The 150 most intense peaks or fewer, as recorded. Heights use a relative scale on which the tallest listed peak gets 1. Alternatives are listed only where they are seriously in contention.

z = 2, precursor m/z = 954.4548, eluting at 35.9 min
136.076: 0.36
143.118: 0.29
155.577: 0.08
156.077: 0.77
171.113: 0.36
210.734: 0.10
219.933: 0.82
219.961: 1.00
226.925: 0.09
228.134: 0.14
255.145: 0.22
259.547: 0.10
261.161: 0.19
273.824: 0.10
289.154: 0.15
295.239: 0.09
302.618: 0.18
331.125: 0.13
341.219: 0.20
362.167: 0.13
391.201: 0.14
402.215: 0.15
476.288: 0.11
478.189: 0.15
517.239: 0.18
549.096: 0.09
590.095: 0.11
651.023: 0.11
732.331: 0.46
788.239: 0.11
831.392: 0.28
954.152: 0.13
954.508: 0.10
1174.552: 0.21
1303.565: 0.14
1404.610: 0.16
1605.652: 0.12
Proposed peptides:
* GILGYTEDEVVSQDFVH (secure, 99%)
Mods: none; Elemental formula: C85H126N20O30; Theoretical neutral mass: 1906.8949 Da; Error: +0.1 ppm; Matched intensity: 47%; Bonds covered: 11 of 16; Precursor neutral mass: 1906.895 Da
Matched peaks:
imm Y: 136.08
a2+: 143.12
y1+: 156.08
b2+: 171.11
y2+: 255.15
int(SQD): 331.13
b4+: 341.22
y3+: 402.22
y4+: 517.24
y6+: 732.33
y7+: 831.39
y10+: 1174.55
y11+: 1303.57
y12+: 1404.61

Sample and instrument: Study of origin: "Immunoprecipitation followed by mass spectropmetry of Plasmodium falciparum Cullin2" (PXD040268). This sample is of Plasmodium falciparum 3D7 origin. Conditions of this sample: material: asexual blood-stage parasites (saponin-isolated); genotype: PfCullin-2-cDDHA knock-in (HA-tagged); treatment: bait PfCullin-2-HA; extract: anti-HA immunoprecipitate. Proteins were proteolysed with trypsin. Instrument: Q Exactive HF (fragmentation by HCD).